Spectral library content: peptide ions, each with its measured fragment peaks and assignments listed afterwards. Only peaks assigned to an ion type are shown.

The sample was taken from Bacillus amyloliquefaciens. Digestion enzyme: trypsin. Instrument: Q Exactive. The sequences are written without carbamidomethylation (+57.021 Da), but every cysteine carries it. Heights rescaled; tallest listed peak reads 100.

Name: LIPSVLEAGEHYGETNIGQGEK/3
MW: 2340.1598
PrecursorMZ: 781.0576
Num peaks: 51
101.07 21 immonium Q
102.06 6 immonium E
110.07 30 immonium H
129.10 17 y1-H2O
130.09 9 y1-NH3
136.08 15 immonium Y
147.11 21 y1
157.10 26 int. PS-CO
159.11 8 int. SV-CO
167.08 35 int. PS-H2O
185.09 50 int. PS
185.16 7 int. VL-CO
187.11 8 int. SV
199.18 100 a2
213.16 8 int. VL
227.18 27 b2
228.13 6 int. NI
243.13 6 int. LE
258.14 7 y2-H2O
266.15 43 int. PSV-H2O
284.16 41 int. PSV
333.18 27 y3
372.15 5 int. GQGE
397.25 15 int. IPSV
444.21 6 y4-NH3
461.23 12 y4
518.26 46 y5
526.29 12 int. PSVLE
631.34 12 y6
666.81 15 y12^2
705.67 20 y20^3
759.84 9 y14^2
760.34 9 y14^2 isotope
795.36 34 y15^2
846.43 19 y8
850.88 14 y16-H2O^2
859.88 30 y16^2
907.92 7 y17-NH3^2
916.43 47 y17^2
965.96 33 y18^2
1000.47 6 y19-H2O^2
1009.48 39 y19^2
1015.46 7 y10-NH3
1032.49 53 y10
1049.48 8 y20-NH3^2
1058.01 53 y20^2
1195.56 39 y11
1332.62 19 y12
1518.67 12 y14
1519.68 12 y14 isotope
1589.73 11 y15
Probability: 99%

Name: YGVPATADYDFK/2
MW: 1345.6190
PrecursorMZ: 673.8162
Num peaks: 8
136.08 47 immonium Y
147.11 22 y1
169.10 24 int. PA
221.09 94 b2
294.18 43 y2
859.38 39 y7
930.43 28 y8
1027.46 100 y9
Probability: 99%